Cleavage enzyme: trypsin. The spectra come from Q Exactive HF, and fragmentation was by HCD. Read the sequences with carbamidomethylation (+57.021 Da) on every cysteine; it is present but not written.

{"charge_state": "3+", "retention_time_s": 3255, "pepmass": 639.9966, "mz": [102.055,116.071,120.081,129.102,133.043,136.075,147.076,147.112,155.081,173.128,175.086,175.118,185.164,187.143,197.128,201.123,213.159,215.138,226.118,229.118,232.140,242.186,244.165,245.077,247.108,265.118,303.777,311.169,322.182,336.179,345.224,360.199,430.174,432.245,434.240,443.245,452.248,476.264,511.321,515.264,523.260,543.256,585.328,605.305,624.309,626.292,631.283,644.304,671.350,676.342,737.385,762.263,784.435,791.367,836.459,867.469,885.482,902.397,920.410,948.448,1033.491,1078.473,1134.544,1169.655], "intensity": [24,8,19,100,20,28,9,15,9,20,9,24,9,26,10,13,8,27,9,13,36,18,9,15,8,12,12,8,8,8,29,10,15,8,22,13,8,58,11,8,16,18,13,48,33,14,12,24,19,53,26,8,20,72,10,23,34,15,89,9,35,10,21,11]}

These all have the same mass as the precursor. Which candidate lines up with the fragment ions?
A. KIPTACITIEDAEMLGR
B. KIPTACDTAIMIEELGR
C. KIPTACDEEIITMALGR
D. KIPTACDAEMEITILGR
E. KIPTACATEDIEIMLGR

A, namely KIPTACITIEDAEMLGR. b and y ions that find a matching peak: 17 for A, 8 for B, 8 for C, 8 for D and 9 for E.

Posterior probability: 99%
Interpreted peaks: 920.41 [y8], 791.37 [y7], 476.26 [y4], 676.34 [y6], 605.31 [y5], 232.14 [y2], 1033.49 [y9], 885.48 [b8], 345.22 [y3], 215.14 [int IT], 187.14 [int IT-CO], 102.06 [imm E], 644.30 [int PTACIT], 175.12 [y1], 867.47 [b8-H2O], 434.24 [b8-H2O++], 1134.54 [y10], 133.04 [imm C(cam)], 784.44 [b7], 671.35 [b6], 543.26 [int PTACI], 242.19 [b2], 902.40 [y8-H2O], 430.17 [int PTAC], 245.08 [int ED], 443.25 [b8++], 511.32 [b5], 197.13 [int IT-H2O], 336.18 [b6++]